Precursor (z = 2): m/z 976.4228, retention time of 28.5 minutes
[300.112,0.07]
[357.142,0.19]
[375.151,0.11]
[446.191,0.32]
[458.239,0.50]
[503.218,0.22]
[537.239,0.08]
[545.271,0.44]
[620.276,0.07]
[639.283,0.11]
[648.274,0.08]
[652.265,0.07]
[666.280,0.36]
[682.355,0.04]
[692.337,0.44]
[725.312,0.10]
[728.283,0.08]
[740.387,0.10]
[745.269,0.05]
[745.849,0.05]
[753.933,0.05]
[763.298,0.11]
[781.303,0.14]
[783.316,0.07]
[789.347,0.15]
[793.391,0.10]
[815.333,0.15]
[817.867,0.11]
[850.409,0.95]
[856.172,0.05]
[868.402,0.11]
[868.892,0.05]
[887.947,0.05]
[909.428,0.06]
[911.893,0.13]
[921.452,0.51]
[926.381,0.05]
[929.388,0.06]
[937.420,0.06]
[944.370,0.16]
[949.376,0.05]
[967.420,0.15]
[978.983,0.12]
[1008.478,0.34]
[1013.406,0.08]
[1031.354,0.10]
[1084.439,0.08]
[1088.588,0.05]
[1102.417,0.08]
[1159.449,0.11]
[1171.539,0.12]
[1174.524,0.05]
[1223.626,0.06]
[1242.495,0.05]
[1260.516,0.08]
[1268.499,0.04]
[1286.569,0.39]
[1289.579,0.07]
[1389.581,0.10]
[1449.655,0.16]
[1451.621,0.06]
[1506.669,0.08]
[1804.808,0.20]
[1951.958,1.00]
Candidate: [Acetyl]-SSTGAGYDYSAGTFSPEGR
Estimated probability: 99%
Mods: acetylation on the N-terminus; Molecular formula: C83H118N22O33; Calculated mass: 1950.8232 Da; Intensity explained: 71%; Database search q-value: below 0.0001; Protein match: Proteasome subunit alpha type-3 (AM587_10014140, W2GAZ9); Species: Phytophthora nicotianae; Neutral mass: 1950.831 Da; Order taken from the database: P16-R19
Peak identities:
* 850.409 = y8
* 921.452 = y9
* 458.239 = y4
* 545.271 = y5
* 692.337 = y6
* 1286.569 = y12
* 666.280 = b7
* 1008.478 = y10
* 446.191 = b5
* 503.218 = b6
* 1804.808 = y18-H2O
* 357.142 = b4-H2O
* 944.370 = b9
* 1449.655 = y13
* 789.347 = y15²⁺
* 967.420 = precursor-H2O²⁺
* 781.303 = b8
* 911.893 = y18²⁺
* 1171.539 = y11
* 375.151 = b4
* 868.402 = y17²⁺
* 817.867 = y16²⁺
* 763.298 = b8-H2O
* 1159.449 = b12
* 793.391 = y7
* 1389.581 = b14-H2O
* 725.312 = y13²⁺
* 648.274 = b7-H2O
* 1013.406 = b10-H2O
* 1084.439 = b11-H2O
* 1260.516 = b13
* 1506.669 = y14
* 1102.417 = b11
* 1242.495 = b13-H2O

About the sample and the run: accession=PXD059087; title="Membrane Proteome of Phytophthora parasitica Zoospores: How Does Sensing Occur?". Species of origin: Phytophthora nicotianae. Conditions of this sample: material: zoospore flagella membrane fraction; time: zoospore stage; medium: V8 liquid medium, then 2% water agar for 7 days, zoospores released in water; extract: membrane-enriched (Mem-PER), SDS-PAGE gel band in-gel tryptic digest. Proteolysis: trypsin. Which instrument? timsTOF Pro.